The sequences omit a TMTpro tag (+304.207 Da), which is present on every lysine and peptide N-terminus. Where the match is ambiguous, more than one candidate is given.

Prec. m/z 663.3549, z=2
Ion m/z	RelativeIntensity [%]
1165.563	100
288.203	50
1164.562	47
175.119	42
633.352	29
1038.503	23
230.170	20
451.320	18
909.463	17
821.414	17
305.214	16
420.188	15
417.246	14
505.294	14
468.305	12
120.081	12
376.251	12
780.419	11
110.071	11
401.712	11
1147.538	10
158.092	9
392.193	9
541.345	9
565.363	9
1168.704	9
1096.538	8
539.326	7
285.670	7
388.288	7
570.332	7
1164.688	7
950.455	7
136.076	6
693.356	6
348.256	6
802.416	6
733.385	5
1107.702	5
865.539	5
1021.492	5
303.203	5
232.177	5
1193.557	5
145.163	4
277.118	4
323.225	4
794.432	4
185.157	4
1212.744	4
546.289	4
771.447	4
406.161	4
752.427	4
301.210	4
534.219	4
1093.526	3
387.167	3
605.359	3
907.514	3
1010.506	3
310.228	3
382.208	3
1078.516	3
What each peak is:
- 175.119: y1 +R
- 288.203: y2 +L
- 417.246: y3 +E
- 546.289: y4 +E
- 693.356: y5 +F
- 821.414: y6 +Q
- 950.455: y7 +E
- 376.251: b1 +A
- 505.294: b2 +E
- 633.352: b3 +Q
- 780.419: b4 +F
- 909.463: b5 +E
- 1038.503: b6 +E
- 158.092: y1-NH3
- 348.256: a1
- 605.359: a3
- 752.427: a4
- 1010.506: a6
- 406.161: int. FEE
- 534.219: int. EQFE
- 120.081: imm(F)
- 305.214: intact tag
Best hit: AEQFEELR - 99%
Molecular formula: C52[13C]7H93N13[15N]2O19
Theoretical neutral mass: 1324.6948 Da
Taxon: Mus musculus
Residues whose order the peaks leave open: none

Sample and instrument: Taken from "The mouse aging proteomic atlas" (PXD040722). This one is from Mus musculus. Sample details: strain: C57BL/6J; genotype: wild type; mixed in run: ages 6, 15, 24 and 30 months. Protease used: trypsin. MS/MS acquired on Orbitrap Fusion Lumos.